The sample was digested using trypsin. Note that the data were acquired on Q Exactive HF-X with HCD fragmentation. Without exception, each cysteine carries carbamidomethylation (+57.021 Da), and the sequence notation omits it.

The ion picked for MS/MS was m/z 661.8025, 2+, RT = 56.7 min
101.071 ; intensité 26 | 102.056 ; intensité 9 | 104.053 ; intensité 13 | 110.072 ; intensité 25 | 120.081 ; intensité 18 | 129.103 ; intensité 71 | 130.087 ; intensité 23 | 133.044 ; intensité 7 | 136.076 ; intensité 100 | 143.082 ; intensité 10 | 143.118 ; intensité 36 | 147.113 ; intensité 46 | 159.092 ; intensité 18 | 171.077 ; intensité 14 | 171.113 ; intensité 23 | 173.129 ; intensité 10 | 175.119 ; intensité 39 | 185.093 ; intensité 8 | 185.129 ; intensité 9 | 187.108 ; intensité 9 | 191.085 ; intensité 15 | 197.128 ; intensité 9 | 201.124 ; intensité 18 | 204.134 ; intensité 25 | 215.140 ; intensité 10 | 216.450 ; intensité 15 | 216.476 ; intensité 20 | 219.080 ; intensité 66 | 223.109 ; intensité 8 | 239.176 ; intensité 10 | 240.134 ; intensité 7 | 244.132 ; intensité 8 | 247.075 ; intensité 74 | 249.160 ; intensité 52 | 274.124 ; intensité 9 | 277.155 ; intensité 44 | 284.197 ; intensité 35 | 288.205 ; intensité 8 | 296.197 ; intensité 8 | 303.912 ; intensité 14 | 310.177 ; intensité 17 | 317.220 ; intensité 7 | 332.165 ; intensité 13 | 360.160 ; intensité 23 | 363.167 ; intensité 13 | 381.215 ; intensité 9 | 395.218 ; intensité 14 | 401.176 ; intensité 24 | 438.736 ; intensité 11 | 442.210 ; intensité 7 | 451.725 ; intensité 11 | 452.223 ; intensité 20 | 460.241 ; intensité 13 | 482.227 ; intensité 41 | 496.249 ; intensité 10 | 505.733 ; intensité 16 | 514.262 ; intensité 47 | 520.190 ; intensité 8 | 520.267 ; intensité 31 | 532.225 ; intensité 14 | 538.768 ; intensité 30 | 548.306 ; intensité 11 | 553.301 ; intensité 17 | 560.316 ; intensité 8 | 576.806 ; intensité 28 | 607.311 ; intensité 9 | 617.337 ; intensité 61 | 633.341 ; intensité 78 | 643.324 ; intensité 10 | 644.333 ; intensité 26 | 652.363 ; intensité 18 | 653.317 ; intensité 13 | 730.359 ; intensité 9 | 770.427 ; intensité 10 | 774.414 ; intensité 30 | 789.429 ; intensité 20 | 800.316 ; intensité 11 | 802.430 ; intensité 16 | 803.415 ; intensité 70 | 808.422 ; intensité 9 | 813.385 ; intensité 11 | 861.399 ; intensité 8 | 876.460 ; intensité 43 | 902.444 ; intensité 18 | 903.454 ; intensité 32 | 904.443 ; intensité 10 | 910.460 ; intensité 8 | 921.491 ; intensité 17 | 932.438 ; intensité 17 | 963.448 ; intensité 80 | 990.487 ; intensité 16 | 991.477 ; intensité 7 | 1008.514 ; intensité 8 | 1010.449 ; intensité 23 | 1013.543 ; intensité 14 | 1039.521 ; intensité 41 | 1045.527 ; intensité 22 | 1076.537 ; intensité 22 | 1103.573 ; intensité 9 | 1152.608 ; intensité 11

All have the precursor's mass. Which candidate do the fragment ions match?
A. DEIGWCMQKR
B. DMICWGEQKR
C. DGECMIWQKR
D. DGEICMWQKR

B, which is DMICWGEQKR. How many b and y ions does each candidate match? 1 for A, 11 for B, 1 for C and 1 for D.

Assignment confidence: near certain
Assignments: 175.119 -> y1+, 560.316 -> y4+, 617.337 -> y5+, 803.415 -> y6+, 963.448 -> y7+, 482.227 -> y7++, 1076.537 -> y8+, 538.768 -> y8++, 247.075 -> b2+, 360.160 -> b3+, 520.190 -> b4+, 219.080 -> a2+, 332.165 -> a3+, 101.071 -> imm. Q, 102.056 -> imm. E, 104.053 -> imm. M, 133.044 -> imm. C(cam), 159.092 -> imm. W
Probably mixed in: GLIYSHVTAAYK, charge 2, m/z 661.86; its peaks: 147.113 -> y1+, 171.113 -> b2+, 284.197 -> b3+, 310.177 -> y2+, 381.215 -> y3+, 553.301 -> y5+, 652.363 -> y6+, 789.429 -> y7+, 876.460 -> y8+, 1013.543 -> b10+, 1039.521 -> y9+, 1152.608 -> y10+